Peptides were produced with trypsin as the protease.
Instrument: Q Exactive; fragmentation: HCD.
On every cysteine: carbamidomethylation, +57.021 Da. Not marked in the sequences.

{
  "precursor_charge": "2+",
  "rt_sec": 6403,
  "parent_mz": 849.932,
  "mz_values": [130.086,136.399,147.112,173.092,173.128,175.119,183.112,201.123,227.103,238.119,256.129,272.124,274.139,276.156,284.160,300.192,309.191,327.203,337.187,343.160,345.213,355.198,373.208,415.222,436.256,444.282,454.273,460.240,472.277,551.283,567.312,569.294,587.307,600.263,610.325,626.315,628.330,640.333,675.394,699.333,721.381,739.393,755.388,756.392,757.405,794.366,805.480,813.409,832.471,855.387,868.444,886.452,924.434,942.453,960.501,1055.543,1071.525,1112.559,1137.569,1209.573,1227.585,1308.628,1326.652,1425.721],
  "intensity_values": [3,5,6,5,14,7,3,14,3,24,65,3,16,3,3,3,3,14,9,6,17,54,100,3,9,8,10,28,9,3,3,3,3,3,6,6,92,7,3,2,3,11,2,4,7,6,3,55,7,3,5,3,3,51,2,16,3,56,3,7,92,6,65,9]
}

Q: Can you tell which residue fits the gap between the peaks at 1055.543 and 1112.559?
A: Gap of 57.016 observed, consistent with residue mass 57.021 for glycine (G).

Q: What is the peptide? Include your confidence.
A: ATTVVDGLEGQPASPEK (99%)

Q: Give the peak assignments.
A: 147.11 y1 | 276.16 y2 | 460.24 y4 | 628.33 y6 | 756.39 y7 | 813.41 y8 | 942.45 y9 | 1055.54 y10 | 1112.56 y11 | 1227.59 y12 | 1425.72 y14 | 173.09 b2 | 274.14 b3 | 373.21 b4 | 472.28 b5 | 587.31 b6 | 757.41 b8 | 886.45 b9 | 1071.53 b11 | 1326.65 b14 | 130.09 y1-NH3 | 610.33 y6-H2O | 924.43 y9-H2O | 1209.57 y12-H2O | 256.13 b3-H2O | 355.20 b4-H2O | 569.29 b6-H2O | 626.32 b7-H2O | 739.39 b8-H2O | 868.44 b9-H2O | 345.21 a4 | 444.28 a5 | 173.13 int(TV-CO) | 183.11 int(TV-H2O) | 201.12 int(TV) | 227.10 int(PE) | 272.12 int(VDG) | 300.19 int(TVV) | 415.22 int(TVVD)

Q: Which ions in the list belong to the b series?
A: b2, b3, b4, b5, b6, b8, b9, b11 and b14.

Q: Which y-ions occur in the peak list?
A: y1, y2, y4, y6, y7, y8, y9, y10, y11, y12 and y14.

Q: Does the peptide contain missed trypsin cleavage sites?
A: No, none.

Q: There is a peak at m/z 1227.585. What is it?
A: Ion y12 is the peak at m/z 1227.585: the last 12 residues (DGLEGQPASPEK), charge 1+.